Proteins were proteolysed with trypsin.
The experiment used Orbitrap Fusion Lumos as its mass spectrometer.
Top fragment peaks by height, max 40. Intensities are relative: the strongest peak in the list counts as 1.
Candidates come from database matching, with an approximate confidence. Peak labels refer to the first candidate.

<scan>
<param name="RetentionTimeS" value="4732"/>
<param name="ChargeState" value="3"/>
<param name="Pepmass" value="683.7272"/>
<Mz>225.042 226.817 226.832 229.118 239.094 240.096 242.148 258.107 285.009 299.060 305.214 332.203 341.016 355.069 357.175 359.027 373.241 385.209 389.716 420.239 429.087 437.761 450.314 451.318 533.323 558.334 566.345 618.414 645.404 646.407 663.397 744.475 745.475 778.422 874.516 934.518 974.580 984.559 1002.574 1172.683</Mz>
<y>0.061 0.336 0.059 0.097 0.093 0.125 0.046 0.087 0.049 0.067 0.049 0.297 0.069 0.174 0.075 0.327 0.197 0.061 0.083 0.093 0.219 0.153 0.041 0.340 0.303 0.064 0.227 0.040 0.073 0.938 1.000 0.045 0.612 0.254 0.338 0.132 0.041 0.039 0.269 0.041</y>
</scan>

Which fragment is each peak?
y1 +K[TMTpro]: 451.318
y2 +D: 566.345
y3 +P: 663.397
y3^2: 332.203
y4 +D: 778.422
y4^2: 389.716
y6 +GV: 934.518
b1 +[TMTpro]-D: 420.239
b2 +I: 533.323
b3 +I: 646.407
b4 +V: 745.475
b5 +E: 874.516
b6 +Q: 1002.574
b8 +LG: 1172.683
b6-18: 984.559
a3: 618.414
a6: 974.580
internal VE: 229.118
internal EQ-18: 240.096
internal QL: 242.148
internal EQ: 258.107
internal VEQ: 357.175
internal LGVD: 385.209
intact tag: 305.214

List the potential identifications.
[TMTpro]-DIIVEQLGVDPDK[TMTpro]
How sure: 0.99